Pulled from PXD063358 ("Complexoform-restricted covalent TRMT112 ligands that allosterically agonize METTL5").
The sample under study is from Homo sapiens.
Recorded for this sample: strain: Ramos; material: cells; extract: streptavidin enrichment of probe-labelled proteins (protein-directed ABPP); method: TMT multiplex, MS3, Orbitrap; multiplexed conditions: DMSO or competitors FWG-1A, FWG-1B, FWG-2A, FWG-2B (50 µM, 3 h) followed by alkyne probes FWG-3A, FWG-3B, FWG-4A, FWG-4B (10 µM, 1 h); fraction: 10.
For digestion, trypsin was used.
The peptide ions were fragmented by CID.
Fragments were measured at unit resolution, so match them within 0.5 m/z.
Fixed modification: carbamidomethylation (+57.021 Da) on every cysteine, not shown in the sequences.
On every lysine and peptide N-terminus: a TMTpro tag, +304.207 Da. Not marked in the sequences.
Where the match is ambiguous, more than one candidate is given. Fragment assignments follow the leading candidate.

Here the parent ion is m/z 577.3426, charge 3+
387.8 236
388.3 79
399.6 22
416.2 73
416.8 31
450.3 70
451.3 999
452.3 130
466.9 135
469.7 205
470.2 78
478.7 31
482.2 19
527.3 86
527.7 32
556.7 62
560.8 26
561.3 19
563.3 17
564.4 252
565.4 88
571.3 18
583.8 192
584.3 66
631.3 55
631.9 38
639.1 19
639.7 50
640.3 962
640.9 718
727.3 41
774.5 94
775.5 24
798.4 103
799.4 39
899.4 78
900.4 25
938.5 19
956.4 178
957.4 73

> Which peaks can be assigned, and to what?
y1	451.3
y2	564.4
y4	774.5
y4++	387.8
y5++	416.2
y6++	466.9
b3	727.3
b4	798.4
b5	899.4
b5++	450.3
b6	956.4
b6++	478.7
b7++	527.3
b9++	640.3
b6-H2O++	469.7
b8++ or y8++	583.8
y1 M+1	452.3
y2 M+1	565.4
y4 M+1	775.5
b4 M+1	799.4
b5 M+1	900.4
b6 M+1	957.4

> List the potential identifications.
MQYATGPLLK, 0.99

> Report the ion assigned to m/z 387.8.
m/z 387.8 is due to y4++, that is, the last 4 residues (PLLK), charge 2+.

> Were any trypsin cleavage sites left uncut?
No missed sites.